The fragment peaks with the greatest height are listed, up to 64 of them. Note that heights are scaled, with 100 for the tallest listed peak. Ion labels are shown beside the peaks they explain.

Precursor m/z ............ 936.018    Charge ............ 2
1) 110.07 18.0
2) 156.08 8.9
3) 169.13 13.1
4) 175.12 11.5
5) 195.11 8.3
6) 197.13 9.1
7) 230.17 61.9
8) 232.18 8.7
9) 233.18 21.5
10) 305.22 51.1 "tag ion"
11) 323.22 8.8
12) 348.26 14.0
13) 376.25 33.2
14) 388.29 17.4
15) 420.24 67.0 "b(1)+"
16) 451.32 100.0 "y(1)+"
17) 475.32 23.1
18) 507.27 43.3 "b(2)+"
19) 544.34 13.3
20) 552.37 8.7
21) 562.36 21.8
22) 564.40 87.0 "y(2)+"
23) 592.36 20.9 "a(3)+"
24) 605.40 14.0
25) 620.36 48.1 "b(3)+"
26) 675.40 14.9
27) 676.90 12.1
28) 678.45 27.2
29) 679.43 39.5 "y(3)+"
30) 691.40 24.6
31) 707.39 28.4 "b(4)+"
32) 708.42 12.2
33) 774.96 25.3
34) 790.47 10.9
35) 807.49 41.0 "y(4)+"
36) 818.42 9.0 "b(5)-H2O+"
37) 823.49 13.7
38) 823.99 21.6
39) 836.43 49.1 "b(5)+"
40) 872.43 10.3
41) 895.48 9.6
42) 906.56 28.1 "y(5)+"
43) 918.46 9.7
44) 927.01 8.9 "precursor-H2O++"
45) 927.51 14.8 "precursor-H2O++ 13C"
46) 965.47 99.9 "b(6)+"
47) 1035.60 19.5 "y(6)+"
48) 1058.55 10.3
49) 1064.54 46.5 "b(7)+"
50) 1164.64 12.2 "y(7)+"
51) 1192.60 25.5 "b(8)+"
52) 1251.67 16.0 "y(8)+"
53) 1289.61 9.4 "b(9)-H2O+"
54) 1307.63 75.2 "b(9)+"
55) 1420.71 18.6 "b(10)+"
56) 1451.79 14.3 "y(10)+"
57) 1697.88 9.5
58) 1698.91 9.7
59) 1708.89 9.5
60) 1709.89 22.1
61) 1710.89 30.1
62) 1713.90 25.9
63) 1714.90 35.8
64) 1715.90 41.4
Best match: [TMTpro]-DSLSEEVQDLK[TMTpro]
Confidence in the match: firm, 99%
Modified residues: a TMTpro tag on the N-terminus and a TMTpro tag on K11; Theoretical neutral mass: 1870.0181 Da; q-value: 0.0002; Protein match: Golgin subfamily B member 1 (GOLGB1, Q14789); Species: Homo sapiens; Observed mass: 1870.021 Da; Stretches of unproven order: none

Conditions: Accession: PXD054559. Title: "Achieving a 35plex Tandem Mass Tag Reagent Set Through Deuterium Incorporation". The sample is from Homo sapiens. The protein sample was treated with trypsin for digestion. Peptides were fragmented with HCD.